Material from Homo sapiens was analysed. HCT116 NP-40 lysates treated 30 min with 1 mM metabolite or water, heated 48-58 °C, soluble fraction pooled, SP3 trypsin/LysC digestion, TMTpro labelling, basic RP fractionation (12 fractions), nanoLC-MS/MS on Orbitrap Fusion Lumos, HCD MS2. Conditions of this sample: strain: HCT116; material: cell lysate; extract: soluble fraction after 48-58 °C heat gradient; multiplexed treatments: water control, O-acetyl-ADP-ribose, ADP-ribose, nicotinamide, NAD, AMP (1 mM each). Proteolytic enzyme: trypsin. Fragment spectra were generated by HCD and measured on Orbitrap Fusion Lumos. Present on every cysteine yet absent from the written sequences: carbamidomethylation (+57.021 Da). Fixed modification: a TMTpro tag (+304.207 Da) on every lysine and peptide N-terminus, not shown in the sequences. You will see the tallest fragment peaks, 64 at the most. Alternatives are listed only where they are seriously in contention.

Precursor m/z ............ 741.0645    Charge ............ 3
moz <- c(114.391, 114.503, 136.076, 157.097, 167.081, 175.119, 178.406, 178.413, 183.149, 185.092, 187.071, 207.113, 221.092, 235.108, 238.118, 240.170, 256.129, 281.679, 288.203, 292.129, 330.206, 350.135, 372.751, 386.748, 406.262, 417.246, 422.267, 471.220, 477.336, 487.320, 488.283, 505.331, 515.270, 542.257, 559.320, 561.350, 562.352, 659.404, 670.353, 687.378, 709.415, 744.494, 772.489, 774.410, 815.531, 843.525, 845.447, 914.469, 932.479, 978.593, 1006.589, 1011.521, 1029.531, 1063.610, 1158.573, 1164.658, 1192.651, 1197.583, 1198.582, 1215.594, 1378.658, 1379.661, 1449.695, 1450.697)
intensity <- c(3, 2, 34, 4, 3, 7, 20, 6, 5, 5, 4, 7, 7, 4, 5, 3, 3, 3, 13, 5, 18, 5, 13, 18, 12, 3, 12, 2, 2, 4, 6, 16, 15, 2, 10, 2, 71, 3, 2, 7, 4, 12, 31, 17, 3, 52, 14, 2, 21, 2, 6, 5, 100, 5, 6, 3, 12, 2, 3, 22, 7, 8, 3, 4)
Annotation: 175.119 is y1, 288.203 is y2, 417.246 is y3, 488.283 is y4, 559.320 is y5, 687.378 is y6, 774.410 is y7, 845.447 is y8, 932.479 is y9, 1029.531 is y10, 515.270 is y10²⁺, 1158.573 is y11, 1215.594 is y12, 1378.658 is y13, 1449.695 is y14, 406.262 is b1, 505.331 is b2, 562.352 is b3, 659.404 is b4, 772.489 is b5, 843.525 is b6, 1006.589 is b7, 1063.610 is b8, 1192.651 is b9, 670.353 is y6-NH3, 914.469 is y9-H2O, 1011.521 is y10-H2O, 1197.583 is y12-H2O, 487.320 is b2-H2O, 477.336 is a2, 744.494 is a5, 815.531 is a6, 978.593 is a7, 1164.658 is a9, 157.097 is int(VG), 167.081 is int(PS-H2O), 185.092 is int(PS), 187.071 is int(GE), 207.113 is int(AY-CO), 221.092 is int(YG), 235.108 is int(AY), 238.118 is int(PSA-H2O), 256.129 is int(PSA), 292.129 is int(AYG), 350.135 is int(YGE), 471.220 is int(PSASQ), 542.257 is int(PSASQA), 136.076 is imm Y, 1198.582 is y12-H2O+i, 1379.661 is y13+i, 1450.697 is y14+i
Possible sequences: {"TVGPIAYGEPSASQAAELR": "99%"}
Formula: C91[13C]7H158N24[15N]2O32
Calculated mass: 2220.1711 Da
Precursor mass error: +0.3 ppm
Intensity explained: 84%
Bonds covered: 18 of 18
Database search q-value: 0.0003
Order taken from the database: none